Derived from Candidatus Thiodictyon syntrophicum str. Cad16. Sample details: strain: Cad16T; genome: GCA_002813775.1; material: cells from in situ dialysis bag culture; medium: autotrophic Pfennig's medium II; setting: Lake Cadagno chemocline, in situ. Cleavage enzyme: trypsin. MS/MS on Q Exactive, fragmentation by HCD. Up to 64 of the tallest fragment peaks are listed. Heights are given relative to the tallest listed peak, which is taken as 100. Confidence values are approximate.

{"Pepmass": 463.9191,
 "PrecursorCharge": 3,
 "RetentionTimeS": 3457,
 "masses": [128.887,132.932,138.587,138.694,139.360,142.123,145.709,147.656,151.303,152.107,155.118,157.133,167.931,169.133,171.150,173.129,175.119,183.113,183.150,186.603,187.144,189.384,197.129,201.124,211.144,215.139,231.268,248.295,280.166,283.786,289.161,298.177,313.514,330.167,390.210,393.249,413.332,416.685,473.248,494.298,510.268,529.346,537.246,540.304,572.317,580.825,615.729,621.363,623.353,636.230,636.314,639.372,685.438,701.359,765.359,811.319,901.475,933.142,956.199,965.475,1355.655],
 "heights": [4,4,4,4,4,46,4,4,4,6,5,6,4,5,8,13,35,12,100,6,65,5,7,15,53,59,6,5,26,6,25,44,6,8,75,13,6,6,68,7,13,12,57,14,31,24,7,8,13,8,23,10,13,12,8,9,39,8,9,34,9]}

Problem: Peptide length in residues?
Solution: Length: 12 residues.

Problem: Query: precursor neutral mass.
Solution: First m/z − 1.00728, then × 3: 1388.735 Da.

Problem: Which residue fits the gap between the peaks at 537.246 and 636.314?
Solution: Gap: 99.068 | Match: valine (V) | Residue mass: 99.068

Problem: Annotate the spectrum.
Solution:
- 175.119: y1+
- 289.161: y2+
- 390.210: y3+
- 537.246: y4+
- 636.314: y5+
- 765.359: y6+
- 965.475: y8+
- 215.139: b2+
- 186.603: y3-H2O++
- 473.248: y4-CH4SO+
- 572.317: y5-CH4SO+
- 701.359: y6-CH4SO+
- 901.475: y8-CH4SO+
- 197.129: b2-H2O+
- 494.298: b5-H2O+
- 187.144: a2+
- 280.166: int. PLS-H2O
- 298.177: int. PLS
- 330.167: int. SLE
- 540.304: int. PLSLE
- 639.372: int. PLSLEV

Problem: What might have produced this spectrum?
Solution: ITPLSLEVM[+15.9949]TNR
How sure: near certain

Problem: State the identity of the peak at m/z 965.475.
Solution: m/z 965.475 is assigned as y8+, that is, the last 8 residues (SLEVMTNR), charge 1+.

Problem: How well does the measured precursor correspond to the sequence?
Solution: The mass error is +1.5 ppm, as the calculated m/z is 463.9184.

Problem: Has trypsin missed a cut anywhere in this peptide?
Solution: Missed sites: 0.